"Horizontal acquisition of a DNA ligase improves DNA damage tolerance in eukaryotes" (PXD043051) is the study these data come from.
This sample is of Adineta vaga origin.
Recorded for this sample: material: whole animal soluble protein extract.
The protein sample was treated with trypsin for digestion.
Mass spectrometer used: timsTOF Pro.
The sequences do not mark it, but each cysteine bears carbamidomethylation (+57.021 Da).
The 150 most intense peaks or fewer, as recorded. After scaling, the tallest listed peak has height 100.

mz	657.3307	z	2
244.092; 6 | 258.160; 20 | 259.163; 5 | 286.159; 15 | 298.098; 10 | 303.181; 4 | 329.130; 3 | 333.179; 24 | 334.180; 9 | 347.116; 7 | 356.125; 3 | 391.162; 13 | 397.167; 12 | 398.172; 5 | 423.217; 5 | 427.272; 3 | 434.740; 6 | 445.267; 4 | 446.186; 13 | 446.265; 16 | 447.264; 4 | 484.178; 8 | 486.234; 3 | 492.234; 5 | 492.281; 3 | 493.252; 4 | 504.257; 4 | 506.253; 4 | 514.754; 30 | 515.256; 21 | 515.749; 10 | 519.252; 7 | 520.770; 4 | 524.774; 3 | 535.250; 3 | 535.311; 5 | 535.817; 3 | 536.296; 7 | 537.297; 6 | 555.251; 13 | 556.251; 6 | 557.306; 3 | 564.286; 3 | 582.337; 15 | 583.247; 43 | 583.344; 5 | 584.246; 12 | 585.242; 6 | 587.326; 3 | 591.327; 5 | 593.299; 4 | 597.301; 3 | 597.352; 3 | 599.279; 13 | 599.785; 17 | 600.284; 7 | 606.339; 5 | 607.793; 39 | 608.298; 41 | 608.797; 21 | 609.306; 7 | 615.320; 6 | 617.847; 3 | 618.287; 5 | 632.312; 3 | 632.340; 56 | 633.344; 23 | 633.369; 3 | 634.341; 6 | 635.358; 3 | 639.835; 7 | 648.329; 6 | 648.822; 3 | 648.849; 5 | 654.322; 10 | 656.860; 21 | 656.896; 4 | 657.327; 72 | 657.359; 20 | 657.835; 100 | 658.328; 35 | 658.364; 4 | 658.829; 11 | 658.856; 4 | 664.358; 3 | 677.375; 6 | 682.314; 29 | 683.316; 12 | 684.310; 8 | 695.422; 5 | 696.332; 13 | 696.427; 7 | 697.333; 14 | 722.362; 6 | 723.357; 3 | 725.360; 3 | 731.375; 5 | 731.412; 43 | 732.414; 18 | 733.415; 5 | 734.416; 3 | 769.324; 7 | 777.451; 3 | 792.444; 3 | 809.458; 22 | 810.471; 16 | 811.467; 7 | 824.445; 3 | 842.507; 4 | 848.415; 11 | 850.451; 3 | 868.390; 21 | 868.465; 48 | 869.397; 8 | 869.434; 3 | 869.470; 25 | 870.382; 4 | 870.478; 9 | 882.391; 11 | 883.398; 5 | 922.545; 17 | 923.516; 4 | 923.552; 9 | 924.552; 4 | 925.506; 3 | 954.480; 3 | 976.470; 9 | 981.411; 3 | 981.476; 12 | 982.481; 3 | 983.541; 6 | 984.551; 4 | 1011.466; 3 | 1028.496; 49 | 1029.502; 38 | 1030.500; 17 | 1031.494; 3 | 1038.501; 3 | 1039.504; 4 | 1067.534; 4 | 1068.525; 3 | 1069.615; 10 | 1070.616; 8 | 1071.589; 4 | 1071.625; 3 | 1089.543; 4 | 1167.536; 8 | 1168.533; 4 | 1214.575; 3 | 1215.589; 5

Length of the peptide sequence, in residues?
Residues: 10.

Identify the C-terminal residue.
Residue: lysine (K).

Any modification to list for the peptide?
No, there is none to report.

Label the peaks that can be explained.
333.179 y3 +GEK, 446.265 y4 +I, 632.340 y5 +W, 731.412 y6 +V, 868.465 y7 +H, 434.740 y7++, 1028.496 y8 +C, 514.754 y8++, 1214.575 y9 +W, 607.793 y9++, 286.159 b2 +VW, 446.186 b3 +C, 583.247 b4 +H, 682.314 b5 +V, 868.390 b6 +W, 981.476 b7 +I, 1038.501 b8 +G, 1167.536 b9 +E, 615.320 y5-NH3, 850.451 y7-H2O, 1011.466 y8-NH3, 599.279 y9-NH3++, 258.160 a2, 555.251 a4, 654.322 a5, 648.329 prec-H2O++, 648.822 prec-NH3++, 657.327 prec++, 298.098 CH internal, 347.116 WC internal, 397.167 CHV internal, 423.217 HVW internal, 484.178 WCH internal, 486.234 WIGE internal, 536.296 HVWI internal, 259.163 a2 isotope, 334.180 y3 isotope, 398.172 CHV internal isotope, 515.256 y8++ isotope, 556.251 a4 isotope, 584.246 b4 isotope, 599.785 y9-NH3++ isotope, 600.284 y9-NH3++ 2nd isotope, 608.298 y9++ isotope, 608.797 y9++ 2nd isotope, 633.344 y5 isotope, 657.835 prec++ isotope, 683.316 b5 isotope, 732.414 y6 isotope, 733.415 y6 2nd isotope, 734.416 y6 3rd isotope, 869.397 b6 isotope, 869.470 y7 isotope, 870.478 y7 2nd isotope, 982.481 b7 isotope, 1029.502 y8 isotope, 1030.500 y8 2nd isotope, 1168.533 b9 isotope

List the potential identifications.
  VWCHVWIGEK (high, 99%)

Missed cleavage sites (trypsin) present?
The peptide contains none.

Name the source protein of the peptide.
Uncharacterized protein (EDS130_LOCUS18194, A0A814LNV1, Adineta ricciae), residues 384 to 393; number of other genes with the same peptide: 8.

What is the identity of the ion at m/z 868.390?
m/z 868.390 = b6; the first 6 residues (VWCHVW), charge 1+.

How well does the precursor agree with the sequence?
The calculated m/z comes out at 657.3266, for an error of +6.2 ppm.